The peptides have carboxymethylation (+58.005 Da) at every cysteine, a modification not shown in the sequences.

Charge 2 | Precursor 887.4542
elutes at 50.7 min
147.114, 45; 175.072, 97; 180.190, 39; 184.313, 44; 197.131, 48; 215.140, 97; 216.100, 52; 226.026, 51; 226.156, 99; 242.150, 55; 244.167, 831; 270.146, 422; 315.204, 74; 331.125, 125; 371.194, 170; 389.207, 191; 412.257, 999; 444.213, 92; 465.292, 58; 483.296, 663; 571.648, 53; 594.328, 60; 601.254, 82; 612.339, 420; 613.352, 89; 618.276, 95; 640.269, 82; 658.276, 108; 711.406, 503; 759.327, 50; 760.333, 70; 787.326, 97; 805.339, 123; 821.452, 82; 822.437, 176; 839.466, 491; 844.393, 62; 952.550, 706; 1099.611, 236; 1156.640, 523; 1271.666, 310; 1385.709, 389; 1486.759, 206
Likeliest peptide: SSLTNDGFLQVEAPAPK (99%)
Modified residues: none | Chemical formula: C78H124N20O27 | Monoisotopic mass: 1772.8945 Da | Share of listed intensity explained: 92% | Backbone bonds with an ion: 15 of 16 | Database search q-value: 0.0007 | Taxon: Mytilus edulis | Order not shown by the fragments: none
Marked peaks: y1 = 147.114, b2 = 175.072, internal LT-H2O = 197.131, internal LT = 215.140, internal TN = 216.100, y2-H2O = 226.156, internal LQ = 242.150, y2 = 244.167, b3-H2O = 270.146, y3 = 315.204, internal TND = 331.125, b4-H2O = 371.194, b4 = 389.207, y4 = 412.257, internal LTND = 444.213, y5 = 483.296, y6-H2O = 594.328, b6-NH3 = 601.254, y6 = 612.339, b6 = 618.276, b7-NH3 = 658.276, y7 = 711.406, b8-NH3 = 805.339, y8-H2O = 821.452, y8-NH3 = 822.437, y8 = 839.466, y9 = 952.550, y10 = 1099.611, y11 = 1156.640, y12 = 1271.666, y13 = 1385.709, y14 = 1486.759

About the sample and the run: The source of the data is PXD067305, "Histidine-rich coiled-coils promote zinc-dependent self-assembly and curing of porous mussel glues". The sample is from Mytilus edulis. Digestion of the proteins employed trypsin. Data acquired on Orbitrap Fusion.